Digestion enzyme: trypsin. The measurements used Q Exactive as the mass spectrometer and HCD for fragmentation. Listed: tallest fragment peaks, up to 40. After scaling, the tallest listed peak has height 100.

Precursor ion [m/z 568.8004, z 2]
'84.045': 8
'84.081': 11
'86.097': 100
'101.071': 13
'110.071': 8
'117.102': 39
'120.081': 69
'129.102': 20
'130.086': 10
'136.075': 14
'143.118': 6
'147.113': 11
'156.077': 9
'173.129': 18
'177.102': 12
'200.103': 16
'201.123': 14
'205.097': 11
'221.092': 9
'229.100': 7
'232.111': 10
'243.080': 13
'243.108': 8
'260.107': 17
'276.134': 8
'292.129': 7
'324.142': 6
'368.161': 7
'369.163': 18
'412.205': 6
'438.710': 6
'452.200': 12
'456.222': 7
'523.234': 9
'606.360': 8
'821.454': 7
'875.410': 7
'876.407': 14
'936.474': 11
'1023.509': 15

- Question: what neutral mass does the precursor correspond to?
  1135.586 Da. Working: subtract the proton mass 1.00728 from the m/z, then multiply by 2.

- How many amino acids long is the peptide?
  Residues: 10.

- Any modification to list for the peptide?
  No, none.

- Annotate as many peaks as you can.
  Imm-Q-NH3 (84.045) | Imm-K-NH3 (84.081) | Imm-L/I (86.097) | Imm-Q (101.071) | Imm-F (120.081) | y1-H2O (129.102) | y1-NH3 (130.086) | y1 (147.113) | a2 (173.129) | internal-AQ (200.103) | b2 (201.123) | internal-QF (276.134) | y5 (606.360) | y7 (821.454) | y8 (936.474) | y9 (1023.509)

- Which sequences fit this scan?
  1) ISDSQFAQIK (prob. 99%)

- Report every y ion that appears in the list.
  y1, y5, y7, y8 and y9.